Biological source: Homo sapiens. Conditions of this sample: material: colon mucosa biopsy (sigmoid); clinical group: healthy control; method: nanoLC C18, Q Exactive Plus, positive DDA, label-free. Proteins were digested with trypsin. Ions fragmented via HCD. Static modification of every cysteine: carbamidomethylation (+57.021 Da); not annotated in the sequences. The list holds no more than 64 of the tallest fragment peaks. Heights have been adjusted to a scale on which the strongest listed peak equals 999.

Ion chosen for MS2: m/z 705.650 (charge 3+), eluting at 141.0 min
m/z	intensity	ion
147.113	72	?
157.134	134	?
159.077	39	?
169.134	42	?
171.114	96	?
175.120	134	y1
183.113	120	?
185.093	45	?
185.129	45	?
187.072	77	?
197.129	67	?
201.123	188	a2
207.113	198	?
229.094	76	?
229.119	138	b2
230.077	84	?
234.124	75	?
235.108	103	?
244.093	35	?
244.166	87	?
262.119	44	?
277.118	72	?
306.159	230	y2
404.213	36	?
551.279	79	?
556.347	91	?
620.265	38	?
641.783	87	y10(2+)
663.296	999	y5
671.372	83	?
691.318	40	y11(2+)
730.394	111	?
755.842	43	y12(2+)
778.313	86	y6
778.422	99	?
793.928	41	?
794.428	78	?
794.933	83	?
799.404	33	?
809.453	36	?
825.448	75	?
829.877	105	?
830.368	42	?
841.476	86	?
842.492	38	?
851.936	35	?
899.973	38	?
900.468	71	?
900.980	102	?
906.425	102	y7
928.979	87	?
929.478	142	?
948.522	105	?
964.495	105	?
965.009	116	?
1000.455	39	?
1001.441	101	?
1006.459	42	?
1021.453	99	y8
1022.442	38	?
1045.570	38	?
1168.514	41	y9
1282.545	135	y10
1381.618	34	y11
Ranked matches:
* LDNNFEVNFDKDPMEMR via the M+1 peak (90%)
Calculated monoisotopic mass: 2112.9245 Da
Bonds covered: 11 of 16
From protein: Intermembrane lipid transfer protein VPS13C (VPS13C, Q709C8)
Position in protein: 3156-3172
Organism: Homo sapiens
Neutral mass: 2113.928 Da (M+1 peak)